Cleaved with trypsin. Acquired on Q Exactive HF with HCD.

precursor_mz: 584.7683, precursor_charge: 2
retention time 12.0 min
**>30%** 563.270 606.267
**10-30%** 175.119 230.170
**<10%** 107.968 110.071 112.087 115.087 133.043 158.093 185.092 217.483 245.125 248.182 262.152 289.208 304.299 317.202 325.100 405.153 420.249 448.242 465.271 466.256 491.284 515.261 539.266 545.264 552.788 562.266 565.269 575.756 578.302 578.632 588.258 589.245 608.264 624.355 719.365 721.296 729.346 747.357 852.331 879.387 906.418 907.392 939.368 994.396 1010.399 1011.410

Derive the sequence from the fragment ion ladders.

In neutral form, the 2+ precursor at m/z 584.7683 has a mass of 1167.522 Da.

Take water plus a proton (19.018) as the start and read the y series from the C-terminus:
y1 175.119: +156.101 = R
y2 262.152: +87.033 = S
y? 606.267: +344.115 = unidentified residues
y? 721.296: +115.029 = D
y? 852.331: +131.035 = M
What remains between the final y ion and the whole peptide (MH+)? 316.20 = S with the terminal +229.16

b ladder, starting at 1.007 for a proton, read from the N-terminus:
b1 317.202: +316.195 = S with the terminal +229.16
b2 448.242: +131.040 = M
b3 563.270: +115.028 = D
b5 747.357: +184.087 = a gap that may be P + S (this step gives no order)
b6 907.392: +160.035 = C(+57.02)
Gap from the last b ion to MH+ - H2O: 243.13 = a gap that may be R + S (this step gives no order)

So far the sequence reads [TMT6plex]-SMD[184.087 Da]C[Carbamidomethyl]SR, with masses in place of the unread parts.

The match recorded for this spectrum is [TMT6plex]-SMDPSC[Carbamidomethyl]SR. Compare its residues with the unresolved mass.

184.087 Da is PS, whose residues add up to 184.085.
Its calculated mass is 1167.522 Da, and the precursor gives 1167.522.

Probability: 99%
Fragment matches: 606.267 -> y5 | 563.270 -> b3 | 230.170 -> intact tag | 175.119 -> y1 | 262.152 -> y2 | 317.202 -> b1 | 575.756 -> prec-H2O²⁺ | 245.125 -> y2-NH3 | 589.245 -> y5-NH3 | 448.242 -> b2 | 133.043 -> Imm-C(cam) | 588.258 -> y5-H2O | 747.357 -> b5 | 158.093 -> y1-NH3 | 112.087 -> Imm-R-NH3 | 907.392 -> b6 | 289.208 -> a1 | 729.346 -> b5-H2O | 405.153 -> y3-NH3 | 852.331 -> y7 | 420.249 -> a2 | 879.387 -> a6 | 719.365 -> a5 | 545.264 -> b3-H2O | 721.296 -> y6 | 185.092 -> int. PS